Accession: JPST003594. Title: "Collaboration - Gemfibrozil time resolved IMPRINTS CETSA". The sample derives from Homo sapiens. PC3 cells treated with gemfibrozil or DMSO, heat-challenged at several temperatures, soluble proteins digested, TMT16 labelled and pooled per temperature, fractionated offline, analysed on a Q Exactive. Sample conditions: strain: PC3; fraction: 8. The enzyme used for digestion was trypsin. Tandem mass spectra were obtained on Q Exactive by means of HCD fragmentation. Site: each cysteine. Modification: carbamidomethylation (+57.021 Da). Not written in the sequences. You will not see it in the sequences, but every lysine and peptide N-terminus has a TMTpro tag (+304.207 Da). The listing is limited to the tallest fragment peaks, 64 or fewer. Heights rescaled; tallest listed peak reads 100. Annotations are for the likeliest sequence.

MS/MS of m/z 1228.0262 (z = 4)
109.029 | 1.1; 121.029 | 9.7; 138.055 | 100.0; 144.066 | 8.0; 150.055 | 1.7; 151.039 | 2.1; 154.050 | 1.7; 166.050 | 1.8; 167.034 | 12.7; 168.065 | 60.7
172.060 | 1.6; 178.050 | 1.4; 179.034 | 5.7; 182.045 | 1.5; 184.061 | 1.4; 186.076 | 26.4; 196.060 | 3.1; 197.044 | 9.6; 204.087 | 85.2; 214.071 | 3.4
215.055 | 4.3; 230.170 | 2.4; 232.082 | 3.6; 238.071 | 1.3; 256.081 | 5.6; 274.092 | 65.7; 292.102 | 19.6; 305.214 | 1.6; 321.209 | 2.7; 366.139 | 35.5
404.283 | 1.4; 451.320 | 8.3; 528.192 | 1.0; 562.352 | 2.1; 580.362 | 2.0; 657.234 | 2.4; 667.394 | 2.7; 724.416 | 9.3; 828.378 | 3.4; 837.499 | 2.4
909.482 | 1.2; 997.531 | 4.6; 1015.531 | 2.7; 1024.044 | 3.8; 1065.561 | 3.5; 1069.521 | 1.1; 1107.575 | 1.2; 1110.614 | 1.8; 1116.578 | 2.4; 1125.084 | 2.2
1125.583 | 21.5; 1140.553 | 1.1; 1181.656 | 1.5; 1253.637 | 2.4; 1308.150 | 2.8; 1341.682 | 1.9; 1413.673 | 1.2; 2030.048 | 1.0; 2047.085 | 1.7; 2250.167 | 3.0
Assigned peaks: y1 +K 451.320, y2 +E 580.362, y3 +S 667.394, y4 +G 724.416, y5 +I 837.499, y6 +C 997.531, y7 +L 1110.614, y8 +A 1181.656, y9 +C 1341.682, y2-H2O 562.352, oxonium HexNAc fragment 138.055, oxonium HexNAc fragment 144.066, oxonium HexNAc-2H2O 168.065, oxonium HexNAc-H2O 186.076, oxonium HexNAc 204.087, oxonium NeuAc-H2O 274.092, oxonium NeuAc 292.102, oxonium HexHexNAc 366.139, oxonium Hex2HexNAc 528.192, oxonium HexHexNAcNeuAc 657.234, Y0²⁺ 1024.044, Y1²⁺ 1125.583, Y3²⁺ 1308.150, Y0 2047.085, Y1 2250.167, cleaved tag 305.214
First choice: N(+2861.00)SSLCALCIGSEK with an M+1 precursor
Confidence in the match: highly likely
Matched intensity: 82% | Bond coverage: 9 of 12